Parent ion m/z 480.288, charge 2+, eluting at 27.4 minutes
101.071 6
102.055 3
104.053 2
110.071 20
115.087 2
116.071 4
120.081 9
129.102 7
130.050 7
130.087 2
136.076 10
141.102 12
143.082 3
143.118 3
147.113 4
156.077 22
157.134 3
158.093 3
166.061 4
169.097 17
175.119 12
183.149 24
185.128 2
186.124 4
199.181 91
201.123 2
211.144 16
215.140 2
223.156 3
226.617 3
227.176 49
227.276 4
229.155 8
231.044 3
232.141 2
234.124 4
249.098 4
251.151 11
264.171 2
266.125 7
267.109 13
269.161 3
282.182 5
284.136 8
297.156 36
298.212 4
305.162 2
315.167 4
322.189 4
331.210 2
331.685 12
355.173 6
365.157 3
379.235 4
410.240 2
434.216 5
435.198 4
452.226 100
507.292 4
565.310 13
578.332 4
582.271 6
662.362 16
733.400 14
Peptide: LIAPLPAQH
Posterior probability: 0.99
Theoretical neutral mass: 958.5600 Da
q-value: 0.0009
Measured neutral mass: 958.561 Da
Cleavage: one end was not made by the enzyme
Order not fixed by the main ion series: none
Fragment annotation: 101.071 imm(Q), 110.071 imm(H), 141.102 AP-CO internal, 156.077 y1, 157.134 IA-CO internal, 169.097 AP internal, 183.149 PL-CO internal, 185.128 IA internal, 199.181 a2, 211.144 PL internal, 226.617 y4++, 227.176 b2, 266.125 y2-H2O, 267.109 y2-NH3, 282.182 IAP internal, 284.136 y2, 297.156 PAQ internal, 298.212 b3, 331.685 y6++, 355.173 y3, 379.235 APLP internal, 410.240 LPAQ internal, 434.216 y4-H2O, 435.198 y4-NH3, 452.226 y4, 507.292 PLPAQ internal, 565.310 y5, 662.362 y6, 733.400 y7

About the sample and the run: Peptides were produced with trypsin as the protease. Peptide fragmentation: HCD.